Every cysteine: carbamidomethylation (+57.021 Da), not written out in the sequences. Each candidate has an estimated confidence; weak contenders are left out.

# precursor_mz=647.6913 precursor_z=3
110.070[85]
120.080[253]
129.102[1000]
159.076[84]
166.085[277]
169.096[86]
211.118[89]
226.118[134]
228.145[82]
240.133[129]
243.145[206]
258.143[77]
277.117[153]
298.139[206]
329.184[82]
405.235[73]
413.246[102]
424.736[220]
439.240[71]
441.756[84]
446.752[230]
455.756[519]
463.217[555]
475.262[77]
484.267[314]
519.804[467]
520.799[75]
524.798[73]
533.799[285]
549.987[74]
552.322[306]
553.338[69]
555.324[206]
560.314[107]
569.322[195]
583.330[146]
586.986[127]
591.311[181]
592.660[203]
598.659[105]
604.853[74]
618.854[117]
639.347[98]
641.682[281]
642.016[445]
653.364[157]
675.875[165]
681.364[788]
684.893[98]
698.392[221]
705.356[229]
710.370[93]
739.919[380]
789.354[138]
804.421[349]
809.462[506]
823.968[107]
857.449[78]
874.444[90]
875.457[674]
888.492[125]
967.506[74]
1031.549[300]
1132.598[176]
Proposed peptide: ARGPGLEKTGVAVNKPAEF (secure, 99%)
Modifications: none | Elemental formula: C86H141N25O26 | Explained intensity: 70% | Bond coverage: 14 of 18 | Protein match: Filamin-A (FLNA, P21333) | Protein positions: 677-695 | Protein's organism: Homo sapiens | Precursor neutral mass: 1940.052 Da | Order not shown by the fragments: A1-R2, G3-G5, P16-A17
Fragment ions: 120.080 = immonium F, 159.076 = int TG, 166.085 = y(1), 169.096 = int PA, 211.118 = b(2)-NH3, 228.145 = b(2), 240.133 = int EK-H2O, 243.145 = int NK, 258.143 = int EK, 277.117 = y(2)-H2O, 298.139 = int PAE, 405.235 = b(8)(2+), 413.246 = int AVNK, 439.240 = b(5), 446.752 = b(9)-H2O(2+), 455.756 = b(9)(2+), 463.217 = y(4), 475.262 = b(10)-H2O(2+), 484.267 = b(10)(2+), 524.798 = b(11)-H2O(2+), 533.799 = b(11)(2+), 552.322 = b(6), 560.314 = b(12)-H2O(2+), 569.322 = b(12)(2+), 591.311 = y(5), 618.854 = b(13)(2+), 641.682 = parent-H2O(3+), 642.016 = parent-NH3(3+), 675.875 = b(14)(2+), 681.364 = b(7), 705.356 = y(6), 739.919 = b(15)(2+), 804.421 = y(7), 809.462 = b(8), 823.968 = b(17)(2+), 857.449 = y(17)(2+), 875.457 = y(8), 888.492 = b(18)(2+), 1031.549 = y(10), 1132.598 = y(11)

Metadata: The sample derives from Homo sapiens. Which fragmentation method? HCD.